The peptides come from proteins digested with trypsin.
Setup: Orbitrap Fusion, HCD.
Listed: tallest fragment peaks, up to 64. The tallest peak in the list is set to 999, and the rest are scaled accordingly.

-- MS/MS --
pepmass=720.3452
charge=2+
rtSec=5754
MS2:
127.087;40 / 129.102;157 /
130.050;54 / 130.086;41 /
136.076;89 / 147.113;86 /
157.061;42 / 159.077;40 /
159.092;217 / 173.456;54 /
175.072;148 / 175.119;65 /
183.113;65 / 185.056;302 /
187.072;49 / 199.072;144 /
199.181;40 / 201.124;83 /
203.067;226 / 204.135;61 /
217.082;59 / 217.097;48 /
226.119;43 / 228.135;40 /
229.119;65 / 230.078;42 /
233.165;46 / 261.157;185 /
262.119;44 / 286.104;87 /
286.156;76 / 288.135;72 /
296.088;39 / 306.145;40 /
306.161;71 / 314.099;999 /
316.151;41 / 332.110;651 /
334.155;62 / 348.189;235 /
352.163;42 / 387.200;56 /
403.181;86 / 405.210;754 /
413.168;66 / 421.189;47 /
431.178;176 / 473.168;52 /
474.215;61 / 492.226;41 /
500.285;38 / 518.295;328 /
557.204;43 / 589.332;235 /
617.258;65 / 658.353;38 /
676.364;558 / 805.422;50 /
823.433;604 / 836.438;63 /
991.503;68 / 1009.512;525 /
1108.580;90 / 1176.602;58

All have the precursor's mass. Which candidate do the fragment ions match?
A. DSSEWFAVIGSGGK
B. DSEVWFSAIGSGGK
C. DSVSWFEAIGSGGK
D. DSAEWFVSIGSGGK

B, i.e. DSEVWFSAIGSGGK. Ion types: b and y; matched: 7 for A, 15 for B, 8 for C and 7 for D.

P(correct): 99%
Identified fragments: 147.113 is y1 | 204.135 is y2 | 261.157 is y3 | 348.189 is y4 | 405.210 is y5 | 518.295 is y6 | 589.332 is y7 | 676.364 is y8 | 823.433 is y9 | 1009.512 is y10 | 1108.580 is y11 | 203.067 is b2 | 332.110 is b3 | 431.178 is b4 | 617.258 is b5 | 129.102 is y1-H2O | 130.086 is y1-NH3 | 387.200 is y5-H2O | 500.285 is y6-H2O | 658.353 is y8-H2O | 805.422 is y9-H2O | 991.503 is y10-H2O | 185.056 is b2-H2O | 314.099 is b3-H2O | 413.168 is b4-H2O | 175.072 is a2 | 403.181 is a4 | 159.077 is internal-SA | 199.072 is internal-SE-H2O | 201.124 is internal-EV-CO | 217.082 is internal-SE | 229.119 is internal-EV | 286.156 is internal-VW | 288.135 is internal-FSA-H2O | 306.145 is internal-FSA | 306.161 is internal-WF-CO | 316.151 is internal-SEV | 334.155 is internal-WF | 421.189 is internal-WFS | 492.226 is internal-WFSA | 159.092 is immonium W